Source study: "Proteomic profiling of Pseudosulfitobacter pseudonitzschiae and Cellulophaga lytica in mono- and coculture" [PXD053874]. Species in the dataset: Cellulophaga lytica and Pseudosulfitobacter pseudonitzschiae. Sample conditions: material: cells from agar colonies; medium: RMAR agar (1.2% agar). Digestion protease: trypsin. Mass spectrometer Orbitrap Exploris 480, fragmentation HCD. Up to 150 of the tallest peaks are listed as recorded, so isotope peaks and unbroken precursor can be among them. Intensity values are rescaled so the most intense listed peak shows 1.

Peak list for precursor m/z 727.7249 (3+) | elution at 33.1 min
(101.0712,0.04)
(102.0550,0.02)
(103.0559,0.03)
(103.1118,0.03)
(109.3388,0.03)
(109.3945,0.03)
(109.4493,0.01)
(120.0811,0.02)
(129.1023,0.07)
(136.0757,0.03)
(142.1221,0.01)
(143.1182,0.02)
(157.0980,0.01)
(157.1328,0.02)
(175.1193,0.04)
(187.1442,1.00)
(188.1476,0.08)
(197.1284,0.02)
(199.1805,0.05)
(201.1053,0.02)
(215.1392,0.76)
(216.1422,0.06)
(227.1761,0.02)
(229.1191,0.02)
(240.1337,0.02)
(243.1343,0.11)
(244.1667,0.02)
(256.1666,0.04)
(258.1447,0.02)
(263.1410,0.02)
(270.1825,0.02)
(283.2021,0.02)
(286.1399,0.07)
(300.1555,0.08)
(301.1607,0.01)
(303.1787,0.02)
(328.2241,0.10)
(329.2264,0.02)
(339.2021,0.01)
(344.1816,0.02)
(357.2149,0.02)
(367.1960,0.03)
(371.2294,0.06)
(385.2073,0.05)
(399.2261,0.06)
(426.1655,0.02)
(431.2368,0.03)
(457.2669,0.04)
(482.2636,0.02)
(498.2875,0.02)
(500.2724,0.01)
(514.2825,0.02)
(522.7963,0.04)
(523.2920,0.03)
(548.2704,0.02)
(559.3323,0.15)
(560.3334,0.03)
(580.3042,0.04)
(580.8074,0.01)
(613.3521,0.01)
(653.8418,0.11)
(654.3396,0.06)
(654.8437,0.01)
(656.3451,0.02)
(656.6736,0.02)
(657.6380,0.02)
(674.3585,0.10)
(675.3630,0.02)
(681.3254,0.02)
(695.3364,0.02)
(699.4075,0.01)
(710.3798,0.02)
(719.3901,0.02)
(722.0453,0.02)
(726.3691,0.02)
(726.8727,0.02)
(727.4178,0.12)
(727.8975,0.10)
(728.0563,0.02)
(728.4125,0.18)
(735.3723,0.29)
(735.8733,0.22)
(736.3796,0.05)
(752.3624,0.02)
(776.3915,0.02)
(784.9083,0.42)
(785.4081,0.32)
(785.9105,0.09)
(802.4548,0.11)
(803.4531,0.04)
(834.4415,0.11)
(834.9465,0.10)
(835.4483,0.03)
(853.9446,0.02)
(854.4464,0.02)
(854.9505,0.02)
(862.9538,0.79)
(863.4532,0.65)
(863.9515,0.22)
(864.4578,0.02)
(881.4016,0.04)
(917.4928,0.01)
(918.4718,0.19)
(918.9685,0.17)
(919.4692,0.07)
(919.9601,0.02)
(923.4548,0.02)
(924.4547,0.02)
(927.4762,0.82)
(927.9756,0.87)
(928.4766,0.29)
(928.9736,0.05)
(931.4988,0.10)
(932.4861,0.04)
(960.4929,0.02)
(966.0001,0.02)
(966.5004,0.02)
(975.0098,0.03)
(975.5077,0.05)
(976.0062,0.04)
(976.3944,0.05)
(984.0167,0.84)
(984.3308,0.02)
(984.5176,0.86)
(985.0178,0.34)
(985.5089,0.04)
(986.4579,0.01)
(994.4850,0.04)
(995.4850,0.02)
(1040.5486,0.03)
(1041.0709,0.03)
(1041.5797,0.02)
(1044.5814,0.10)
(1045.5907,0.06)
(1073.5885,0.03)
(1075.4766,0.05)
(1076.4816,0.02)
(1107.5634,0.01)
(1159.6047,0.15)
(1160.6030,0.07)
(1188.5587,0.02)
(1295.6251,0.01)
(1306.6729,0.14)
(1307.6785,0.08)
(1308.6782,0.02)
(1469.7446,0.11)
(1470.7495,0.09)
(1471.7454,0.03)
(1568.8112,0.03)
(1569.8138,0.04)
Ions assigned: 175.1193 [y1 +R] | 303.1787 [y2 +Q] | 431.2368 [y3 +Q] | 559.3323 [y4 +K] | 674.3585 [y5 +D] | 802.4548 [y6 +K] | 931.4988 [y7 +E] | 1044.5814 [y8 +L] | 522.7963 [y8^2] | 1159.6047 [y9 +D] | 580.3042 [y9^2] | 1306.6729 [y10 +F] | 653.8418 [y10^2] | 1469.7446 [y11 +Y] | 735.3723 [y11^2] | 1568.8112 [y12 +V] | 784.9083 [y12^2] | 834.4415 [y13^2 +V] | 862.9538 [y14^2 +G] | 927.4762 [y15^2 +E] | 984.0167 [y16^2 +I] | 215.1392 [b2 +TL] | 328.2241 [b3 +I] | 457.2669 [b4 +E] | 514.2825 [b5 +G] | 613.3521 [b6 +V] | 656.3451 [y5-18] | 776.3915 [y12-17^2] | 853.9446 [y14-18^2] | 854.4464 [y14-17^2] | 918.4718 [y15-18^2] | 975.0098 [y16-18^2] | 975.5077 [y16-17^2] | 197.1284 [b2-18] | 187.1442 [a2] | 722.0453 [p-17^3] | 129.1023 [int GV-28] | 157.0980 [int GV] | 199.1805 [int LI-28] | 227.1761 [int LI] | 229.1191 [int DL] | 240.1337 [int EK-18] | 243.1343 [int IE] | 256.1666 [int GVV] | 258.1447 [int EK] | 263.1410 [int VY] | 286.1399 [int EGV] | 300.1555 [int IEG] | 371.2294 [int LEK] | 385.2073 [int EGVV] | 399.2261 [int IEGV] | 426.1655 [int YFD] | 101.0712 [imm Q] | 102.0550 [imm E] | 120.0811 [imm F] | 136.0757 [imm Y] | 188.1476 [a2 iso1] | 216.1422 [b2 iso1] | 301.1607 [int IEG iso1] | 329.2264 [b3 iso1] | 560.3334 [y4 iso1] | 580.8074 [y9^2 iso1] | 654.3396 [y10^2 iso1] | 654.8437 [y10^2 iso2] | 675.3630 [y5 iso1] | 735.8733 [y11^2 iso1] | 736.3796 [y11^2 iso2] | 785.4081 [y12^2 iso1] | 785.9105 [y12^2 iso2] | 803.4531 [y6 iso1] | 834.9465 [y13^2 iso1] | 835.4483 [y13^2 iso2] | 854.9505 [y14-17^2 iso1] | 863.4532 [y14^2 iso1] | 863.9515 [y14^2 iso2] | 864.4578 [y14^2 iso3] | 918.9685 [y15-18^2 iso1] | 919.4692 [y15-18^2 iso2] | 927.9756 [y15^2 iso1] | 928.4766 [y15^2 iso2] | 928.9736 [y15^2 iso3] | 976.0062 [y16-17^2 iso1] | 984.5176 [y16^2 iso1] | 985.0178 [y16^2 iso2] | 1045.5907 [y8 iso1] | 1160.6030 [y9 iso1] | 1307.6785 [y10 iso1] | 1308.6782 [y10 iso2] | 1470.7495 [y11 iso1] | 1471.7454 [y11 iso2] | 1569.8138 [y12 iso1]
Proposed peptide: TLIEGVVYFDLEKDKQQR (99%)
PTMs: none
Explained intensity: 89%
Cleavages seen: 16 of 17
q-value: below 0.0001
Protein: Amidohydrolase (Celly_0272, F0RH69)
Protein's organism: Cellulophaga lytica
Neutral mass: 2180.153 Da
Order not fixed by the main ion series: T1-L2